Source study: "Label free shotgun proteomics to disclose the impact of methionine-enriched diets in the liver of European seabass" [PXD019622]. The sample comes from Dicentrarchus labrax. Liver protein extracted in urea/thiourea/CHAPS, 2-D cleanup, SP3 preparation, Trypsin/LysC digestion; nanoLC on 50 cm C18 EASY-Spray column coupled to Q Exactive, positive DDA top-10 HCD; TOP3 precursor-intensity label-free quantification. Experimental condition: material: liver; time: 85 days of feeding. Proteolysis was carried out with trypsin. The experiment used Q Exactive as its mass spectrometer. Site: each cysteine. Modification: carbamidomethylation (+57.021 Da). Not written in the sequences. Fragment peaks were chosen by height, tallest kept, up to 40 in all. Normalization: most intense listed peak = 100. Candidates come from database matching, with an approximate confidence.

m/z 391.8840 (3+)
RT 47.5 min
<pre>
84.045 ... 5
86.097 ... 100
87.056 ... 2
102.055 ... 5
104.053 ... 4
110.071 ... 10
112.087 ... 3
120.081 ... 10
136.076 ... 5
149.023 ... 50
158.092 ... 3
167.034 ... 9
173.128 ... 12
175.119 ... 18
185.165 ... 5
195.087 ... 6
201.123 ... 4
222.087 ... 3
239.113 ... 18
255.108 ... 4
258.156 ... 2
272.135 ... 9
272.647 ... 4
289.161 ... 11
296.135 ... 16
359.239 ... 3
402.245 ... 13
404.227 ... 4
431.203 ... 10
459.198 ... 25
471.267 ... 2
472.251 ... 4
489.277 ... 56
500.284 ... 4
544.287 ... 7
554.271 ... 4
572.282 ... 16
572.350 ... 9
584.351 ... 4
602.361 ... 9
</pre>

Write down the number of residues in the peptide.
It has 10 residues.

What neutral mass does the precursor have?
M = (m/z − 1.00728) × 3 = 1172.630 Da.

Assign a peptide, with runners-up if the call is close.
  THGYILSLNR (0.99)

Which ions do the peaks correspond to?
imm. L/I 86.097 | imm. N 87.056 | imm. H 110.071 | imm. R-17 112.087 | imm. Y 136.076 | y1-17 158.092 | int LS-28 173.128 | y1 175.119 | int HG 195.087 | int LS 201.123 | b2 239.113 | y2-17 272.135 | y2 289.161 | b3 296.135 | y3 402.245 | a4 431.203 | b4 459.198 | y4-18 471.267 | y4-17 472.251 | y4 489.277 | a5 544.287 | b5-18 554.271 | b5 572.282 | y5-18 584.351 | y5 602.361

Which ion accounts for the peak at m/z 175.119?
The m/z 175.119 peak is y1, meaning the last residue (R), charge 1+.

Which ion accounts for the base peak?
The peak at m/z 86.097 is the ion imm. L/I, which here means the immonium ion of leucine or isoleucine.

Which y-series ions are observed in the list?
y1, y2, y3, y4 and y5.

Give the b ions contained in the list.
b2, b3, b4 and b5.